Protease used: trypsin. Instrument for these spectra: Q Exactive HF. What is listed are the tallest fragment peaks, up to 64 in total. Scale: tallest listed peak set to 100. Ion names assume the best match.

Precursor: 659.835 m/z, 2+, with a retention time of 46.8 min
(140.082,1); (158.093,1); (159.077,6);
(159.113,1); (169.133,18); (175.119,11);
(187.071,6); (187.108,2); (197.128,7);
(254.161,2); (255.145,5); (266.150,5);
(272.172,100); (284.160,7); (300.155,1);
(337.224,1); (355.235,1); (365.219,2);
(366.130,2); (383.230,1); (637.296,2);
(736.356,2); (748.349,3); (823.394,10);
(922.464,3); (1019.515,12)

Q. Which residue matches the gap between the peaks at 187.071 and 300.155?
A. The separation is 113.084, consistent with leucine or isoleucine (L/I) at residue mass 113.084.

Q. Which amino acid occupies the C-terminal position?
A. R, arginine.

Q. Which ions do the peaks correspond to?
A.
175.119 y1 +R
272.172 y2 +P
637.296 y5 +SYD
736.356 y6 +V
823.394 y7 +S
922.464 y8 +V
1019.515 y9 +P
187.071 b2 +DA
300.155 b3 +I
158.093 y1-NH3
254.161 y2-H2O
255.145 y2-NH3
159.077 a2
159.113 internal VS-CO
169.133 internal PV-CO
187.108 internal VS
197.128 internal PV
266.150 internal PVS-H2O
284.160 internal PVS
366.130 internal SYD
383.230 internal PVSV

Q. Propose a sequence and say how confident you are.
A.
* DAIPVSVSYDPR (99%)